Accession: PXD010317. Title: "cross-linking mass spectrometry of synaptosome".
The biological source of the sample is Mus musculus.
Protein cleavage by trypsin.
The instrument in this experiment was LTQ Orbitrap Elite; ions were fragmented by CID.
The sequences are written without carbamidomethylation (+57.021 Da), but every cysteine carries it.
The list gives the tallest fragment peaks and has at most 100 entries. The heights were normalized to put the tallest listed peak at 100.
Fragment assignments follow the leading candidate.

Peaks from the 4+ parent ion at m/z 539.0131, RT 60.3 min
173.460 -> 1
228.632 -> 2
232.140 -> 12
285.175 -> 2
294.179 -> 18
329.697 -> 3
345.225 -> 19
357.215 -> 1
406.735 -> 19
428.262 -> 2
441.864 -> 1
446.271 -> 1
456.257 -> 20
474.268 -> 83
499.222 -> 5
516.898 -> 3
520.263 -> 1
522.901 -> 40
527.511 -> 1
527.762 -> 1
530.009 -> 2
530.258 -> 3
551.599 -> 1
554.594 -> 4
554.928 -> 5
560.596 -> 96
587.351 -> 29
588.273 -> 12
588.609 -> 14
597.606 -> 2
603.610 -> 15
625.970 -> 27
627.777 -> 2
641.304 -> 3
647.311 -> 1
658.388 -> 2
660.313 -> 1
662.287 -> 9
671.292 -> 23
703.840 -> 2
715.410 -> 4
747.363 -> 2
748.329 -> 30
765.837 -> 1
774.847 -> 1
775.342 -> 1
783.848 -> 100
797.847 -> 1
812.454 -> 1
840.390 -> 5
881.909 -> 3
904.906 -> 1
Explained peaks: y4-H2O 2+ 228.632, y2 232.140, y5-H2O 2+ 285.175, y5 2+ 294.179, y6 2+ 329.697, y3 345.225, y8 2+ 406.735, y4-H2O 456.257, y4 474.268, b16 3+ 499.222, b17 3+ 522.901, b18 3+ 560.596, y5 587.351, b19 3+ 603.610, b13 2+ 627.777, b7 641.304, y6 658.388, b21 3+ 660.313, b14-H2O 2+ 662.287, b14 2+ 671.292, y7 715.410, b16 2+ 748.329, b17-H2O 2+ 774.847, b17-NH3 2+ 775.342, b17 2+ 783.848, b18 2+ 840.390, b19 2+ 904.906
Possible peptides:
#1 DASPGRGSHSQSSSPGALT(+27.99)LGR | 40%
Measured neutral mass: 2152.023 Da